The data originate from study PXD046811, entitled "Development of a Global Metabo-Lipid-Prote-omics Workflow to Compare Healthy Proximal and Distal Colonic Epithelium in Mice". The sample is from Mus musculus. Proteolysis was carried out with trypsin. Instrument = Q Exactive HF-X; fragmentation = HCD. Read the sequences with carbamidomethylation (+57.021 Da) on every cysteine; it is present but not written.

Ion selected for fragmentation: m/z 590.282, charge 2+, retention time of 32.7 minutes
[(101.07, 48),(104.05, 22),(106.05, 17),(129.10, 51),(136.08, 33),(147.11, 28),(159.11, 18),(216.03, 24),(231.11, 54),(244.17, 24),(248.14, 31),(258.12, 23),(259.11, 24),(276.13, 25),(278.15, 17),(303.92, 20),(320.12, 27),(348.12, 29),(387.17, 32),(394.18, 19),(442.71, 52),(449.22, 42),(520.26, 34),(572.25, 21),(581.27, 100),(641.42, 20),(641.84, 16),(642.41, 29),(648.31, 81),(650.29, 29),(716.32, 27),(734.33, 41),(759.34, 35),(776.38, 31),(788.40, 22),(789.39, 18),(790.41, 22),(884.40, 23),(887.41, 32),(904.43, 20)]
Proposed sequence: QFQQGAAGNMK
Chance of being right: 0.99
Not ruled out: nothing close
Modified residues: none; Molecular formula: C49H78N16O16S; Calculated mass: 1178.5502 Da; Matched intensity: 57%; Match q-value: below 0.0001; Order not shown by the fragments: Q1-F2, G5-A6, G8-N9
Peak labels:
[(101.07, 48) "a1",(104.05, 22) "imm. M",(106.05, 17) "?",(129.10, 51) "y1-18",(136.08, 33) "?",(147.11, 28) "y1",(159.11, 18) "?",(216.03, 24) "?",(231.11, 54) "?",(244.17, 24) "?",(248.14, 31) "a2",(258.12, 23) "b2-18",(259.11, 24) "b2-17",(276.13, 25) "b2",(278.15, 17) "y2",(303.92, 20) "?",(320.12, 27) "?",(348.12, 29) "?",(387.17, 32) "b3-17",(394.18, 19) "?",(442.71, 52) "?",(449.22, 42) "y4",(520.26, 34) "y5",(572.25, 21) "b5-17",(581.27, 100) "parent-18(2+)",(641.42, 20) "?",(641.84, 16) "?",(642.41, 29) "?",(648.31, 81) "y7",(650.29, 29) "?",(716.32, 27) "?",(734.33, 41) "?",(759.34, 35) "y8-17",(776.38, 31) "y8",(788.40, 22) "?",(789.39, 18) "?",(790.41, 22) "?",(884.40, 23) "b9-18",(887.41, 32) "y9-17",(904.43, 20) "y9"]